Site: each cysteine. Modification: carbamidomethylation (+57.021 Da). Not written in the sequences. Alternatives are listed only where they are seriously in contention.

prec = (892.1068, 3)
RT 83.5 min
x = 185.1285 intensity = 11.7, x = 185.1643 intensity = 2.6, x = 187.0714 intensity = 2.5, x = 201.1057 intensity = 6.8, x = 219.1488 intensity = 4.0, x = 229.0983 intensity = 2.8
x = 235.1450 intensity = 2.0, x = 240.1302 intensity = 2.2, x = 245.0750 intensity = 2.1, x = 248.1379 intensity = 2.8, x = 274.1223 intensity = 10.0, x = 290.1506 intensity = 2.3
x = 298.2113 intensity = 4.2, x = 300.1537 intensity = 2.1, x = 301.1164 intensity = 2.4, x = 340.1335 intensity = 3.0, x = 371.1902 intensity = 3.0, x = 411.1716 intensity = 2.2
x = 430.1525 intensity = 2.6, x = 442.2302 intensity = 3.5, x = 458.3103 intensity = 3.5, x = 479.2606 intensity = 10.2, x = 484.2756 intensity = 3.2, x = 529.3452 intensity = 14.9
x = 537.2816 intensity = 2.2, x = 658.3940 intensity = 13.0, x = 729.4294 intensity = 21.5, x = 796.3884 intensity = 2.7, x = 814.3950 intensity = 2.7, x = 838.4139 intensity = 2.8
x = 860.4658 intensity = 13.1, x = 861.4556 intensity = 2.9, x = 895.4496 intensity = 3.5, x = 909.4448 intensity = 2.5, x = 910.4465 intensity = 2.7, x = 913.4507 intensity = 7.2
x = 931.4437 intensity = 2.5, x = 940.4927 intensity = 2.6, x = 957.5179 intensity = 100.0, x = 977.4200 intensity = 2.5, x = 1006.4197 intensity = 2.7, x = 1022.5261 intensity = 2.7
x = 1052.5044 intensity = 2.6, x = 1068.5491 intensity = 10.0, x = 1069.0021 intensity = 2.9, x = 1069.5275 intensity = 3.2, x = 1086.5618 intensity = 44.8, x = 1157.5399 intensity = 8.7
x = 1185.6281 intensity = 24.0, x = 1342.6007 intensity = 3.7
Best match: LALADAGDSVEDANFVEPMAEAGLLR
Confidence in the match: very strong
Modifications: none | Monoisotopic mass: 2673.2956 Da | Error: +1.1 ppm | Matched intensity: 83% | Backbone bonds with an ion: 15 of 25
What each peak is:
185.13,b2
187.07,internal-AD
201.11,internal-PM-CO
229.10,internal-PM
245.08,internal-ED
298.21,b3
300.15,internal-LAD
301.12,internal-DAN
371.19,internal-ALAD
458.31,y4
479.26,y9++
484.28,b5
529.35,y5
658.39,y6
729.43,y7
796.39,b9-H2O
814.40,b9
860.47,y8
895.45,b10-H2O
913.45,b10
940.49,y9-NH3
957.52,y9
1068.55,y10-H2O
1069.53,y10-NH3
1086.56,y10
1157.54,b12
1185.63,y11
1342.60,b14

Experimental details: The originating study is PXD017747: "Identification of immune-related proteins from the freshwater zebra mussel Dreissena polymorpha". Derived from Dreissena polymorpha. Proteins were digested with trypsin. The instrument was Q Exactive HF.